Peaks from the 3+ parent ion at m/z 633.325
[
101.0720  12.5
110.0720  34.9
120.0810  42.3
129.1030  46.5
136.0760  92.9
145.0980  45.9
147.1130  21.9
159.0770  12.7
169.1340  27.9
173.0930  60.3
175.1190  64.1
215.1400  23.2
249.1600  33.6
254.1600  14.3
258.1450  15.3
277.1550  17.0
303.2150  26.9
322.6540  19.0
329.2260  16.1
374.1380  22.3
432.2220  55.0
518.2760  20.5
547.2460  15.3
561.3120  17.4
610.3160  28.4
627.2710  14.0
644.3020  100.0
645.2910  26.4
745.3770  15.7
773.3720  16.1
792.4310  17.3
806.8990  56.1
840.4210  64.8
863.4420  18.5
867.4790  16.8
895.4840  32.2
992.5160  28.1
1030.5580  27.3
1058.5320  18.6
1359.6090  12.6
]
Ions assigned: Q immonium 101.0720 | Y immonium 136.0760 | a2 145.0980 | b2 173.0930 | y1 175.1190 | internal PR 254.1600 | y5²⁺ 322.6540 | y3 432.2220 | y4 547.2460 | internal PRPMQ 610.3160 | y5-NH3 627.2710 | y5 644.3020 | internal PRPMQY 773.3720 | y13²⁺ 806.8990 | y7 840.4210 | y14²⁺ 863.4420 | b8 895.4840 | a9 1030.5580 | b9 1058.5320
First choice: TAIPRPMQYPVPDQER
Confidence: high, 99%
Chemical formula: C83H132N24O25S | Matched intensity: 60% | Bonds covered: 8 of 15 | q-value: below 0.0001 | Observed mass: 1896.953 Da | Stretches of unproven order: T1-A2, P4-Q8, P10-V11, Q14-E15

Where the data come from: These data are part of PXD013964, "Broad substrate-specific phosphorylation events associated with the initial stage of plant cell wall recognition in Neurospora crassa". This one is from Neurospora crassa. The protein sample was treated with trypsin for digestion. Measurements were performed with Q Exactive as the instrument.